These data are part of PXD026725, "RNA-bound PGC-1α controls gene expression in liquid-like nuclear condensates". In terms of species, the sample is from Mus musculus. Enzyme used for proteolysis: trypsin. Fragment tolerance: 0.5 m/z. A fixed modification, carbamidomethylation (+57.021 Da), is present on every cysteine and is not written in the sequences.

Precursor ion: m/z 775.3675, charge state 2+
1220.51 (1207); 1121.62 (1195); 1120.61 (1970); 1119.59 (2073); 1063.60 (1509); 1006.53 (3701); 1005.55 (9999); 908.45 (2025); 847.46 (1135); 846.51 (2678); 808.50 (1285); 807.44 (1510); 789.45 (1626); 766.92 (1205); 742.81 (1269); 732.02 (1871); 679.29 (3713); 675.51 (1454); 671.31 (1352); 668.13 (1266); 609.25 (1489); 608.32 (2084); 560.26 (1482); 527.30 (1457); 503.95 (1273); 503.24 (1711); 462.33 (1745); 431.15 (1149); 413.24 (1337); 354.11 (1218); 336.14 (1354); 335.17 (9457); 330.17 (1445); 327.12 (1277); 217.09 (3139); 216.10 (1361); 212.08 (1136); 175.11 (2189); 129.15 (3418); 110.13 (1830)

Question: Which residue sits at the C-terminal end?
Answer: R, that is, arginine.

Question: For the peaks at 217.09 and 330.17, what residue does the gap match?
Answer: Subtraction gives 113.08, which matches the residue mass of leucine or isoleucine (L/I) (113.08).

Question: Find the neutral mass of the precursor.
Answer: 1548.720 Da, obtained as 2 × (m/z − 1.00728).

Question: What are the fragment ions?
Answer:
  175.11 y(1)+
  335.17 y(2)+
  608.32 y(5)+
  679.29 y(6)+
  807.44 y(7)+
  908.45 y(8)+
  1005.55 y(9)+
  503.24 y(9)++
  1119.59 y(10)+
  560.26 y(10)++
  1220.51 y(11)+
  217.09 b(2)+
  330.17 b(3)+
  431.15 b(4)+
  789.45 y(7)-H2O+
  413.24 b(4)-H2O+
  527.30 b(5)-H2O+
  1006.53 y(9)+ isotope

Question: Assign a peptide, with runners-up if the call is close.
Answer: TDITNPTKATGDCR (99%)

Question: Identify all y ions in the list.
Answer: y1, y2, y5, y6, y7, y8, y9, y10 and y11.

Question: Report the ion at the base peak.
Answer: m/z 1005.55 is labelled y(9)+, which refers to the last 9 residues (PTKATGDCR), charge 1+.